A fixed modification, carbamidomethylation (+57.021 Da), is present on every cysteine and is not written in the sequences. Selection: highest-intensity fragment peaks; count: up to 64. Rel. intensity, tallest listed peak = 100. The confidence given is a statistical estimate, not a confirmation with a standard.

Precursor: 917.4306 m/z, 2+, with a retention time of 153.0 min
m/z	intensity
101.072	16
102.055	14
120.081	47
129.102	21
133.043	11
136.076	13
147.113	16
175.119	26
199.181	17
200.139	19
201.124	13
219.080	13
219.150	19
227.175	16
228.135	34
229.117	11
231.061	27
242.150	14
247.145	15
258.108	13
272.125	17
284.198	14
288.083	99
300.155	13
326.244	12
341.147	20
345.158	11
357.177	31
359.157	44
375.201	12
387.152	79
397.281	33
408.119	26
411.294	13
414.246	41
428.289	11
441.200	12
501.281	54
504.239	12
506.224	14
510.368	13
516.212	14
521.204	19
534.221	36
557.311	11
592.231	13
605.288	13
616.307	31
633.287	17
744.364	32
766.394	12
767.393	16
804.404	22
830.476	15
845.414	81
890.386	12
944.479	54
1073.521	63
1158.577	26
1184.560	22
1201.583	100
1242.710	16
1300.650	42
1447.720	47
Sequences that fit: {"DDGVFVQEVTQN[Deamidated]SPAAR": "high"}
Modifications: deamidation on N12
Precursor error: -4.0 ppm
Explained intensity: 72%
Taxon: Homo sapiens
Residues whose order the peaks leave open: P14-A16
Peak labels:
* 1201.583 = y11
* 288.083 = b3
* 845.414 = y8
* 387.152 = b4
* 1073.521 = y10
* 944.479 = y9
* 501.281 = y5
* 120.081 = immonium F
* 1447.720 = y13
* 359.157 = a4
* 1300.650 = y12
* 414.246 = y4
* 534.221 = b5
* 228.135 = internal VQ
* 744.364 = y7
* 357.177 = internal VQE
* 616.307 = y6
* 231.061 = b2
* 175.119 = y1
* 1184.560 = y11-NH3
* 219.150 = internal VF-CO
* 200.139 = internal VQ-CO
* 633.287 = b6
* 272.125 = internal DGV
* 101.072 = immonium Q
* 247.145 = internal VF
* 102.055 = immonium E
* 506.224 = a5
* 516.212 = b5-H2O
* 201.124 = internal VT
* 258.108 = internal QE
* 375.201 = internal FVQ
* 890.386 = b8
* 229.117 = internal EV

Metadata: The sample analysed here came from Homo sapiens. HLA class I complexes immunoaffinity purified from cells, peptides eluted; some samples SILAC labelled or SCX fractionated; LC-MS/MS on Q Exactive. Experimental condition: material: cells; extract: HLA class I bound peptides (immunoprecipitation); fraction: SCX fraction 1. The fragments were produced by HCD.